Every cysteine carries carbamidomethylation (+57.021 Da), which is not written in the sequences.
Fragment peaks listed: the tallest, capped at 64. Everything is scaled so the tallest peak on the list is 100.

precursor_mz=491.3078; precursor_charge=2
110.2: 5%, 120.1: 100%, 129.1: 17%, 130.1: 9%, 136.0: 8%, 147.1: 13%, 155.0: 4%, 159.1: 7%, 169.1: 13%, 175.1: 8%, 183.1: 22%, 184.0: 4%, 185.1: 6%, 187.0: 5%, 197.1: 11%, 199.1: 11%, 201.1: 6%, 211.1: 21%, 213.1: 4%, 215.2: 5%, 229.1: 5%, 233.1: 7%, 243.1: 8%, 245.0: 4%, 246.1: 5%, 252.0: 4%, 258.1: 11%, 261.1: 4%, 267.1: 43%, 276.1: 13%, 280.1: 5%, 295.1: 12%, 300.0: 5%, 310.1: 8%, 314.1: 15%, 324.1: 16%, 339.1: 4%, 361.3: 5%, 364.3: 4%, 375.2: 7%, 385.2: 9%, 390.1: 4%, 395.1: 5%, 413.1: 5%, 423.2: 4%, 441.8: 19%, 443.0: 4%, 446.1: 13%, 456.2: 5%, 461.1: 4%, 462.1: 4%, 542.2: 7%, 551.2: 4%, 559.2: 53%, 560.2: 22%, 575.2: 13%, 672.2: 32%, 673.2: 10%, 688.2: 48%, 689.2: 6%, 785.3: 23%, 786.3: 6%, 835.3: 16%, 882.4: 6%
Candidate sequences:
1. VPILPSLSR (prob. 0.99)
Matched intensity: 31%
Observed mass: 980.601 Da
Peak annotations: 169.1 [a2], 175.1 [y1], 197.1 [b2], 245.0 [y2-NH3], 280.1 [y5++], 310.1 [b3], 375.2 [y3], 423.2 [b4], 441.8 [y8++], 462.1 [y4], 542.2 [y5-NH3], 559.2 [y5], 560.2 [y5 M+1], 672.2 [y6], 673.2 [y6 M+1], 785.3 [y7], 786.3 [y7 M+1], 882.4 [y8]

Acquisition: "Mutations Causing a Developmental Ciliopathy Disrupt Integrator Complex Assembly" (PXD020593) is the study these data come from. The study's record names Drosophila melanogaster and Homo sapiens. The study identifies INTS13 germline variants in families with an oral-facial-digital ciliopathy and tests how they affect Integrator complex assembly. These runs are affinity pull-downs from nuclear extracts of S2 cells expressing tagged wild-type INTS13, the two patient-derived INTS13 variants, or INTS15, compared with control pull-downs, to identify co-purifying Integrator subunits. Conditions of this sample: strain: S2. Digest: trypsin. Instrument used: Orbitrap Fusion. Low-resolution MS/MS; allow 0.5 m/z on fragment masses.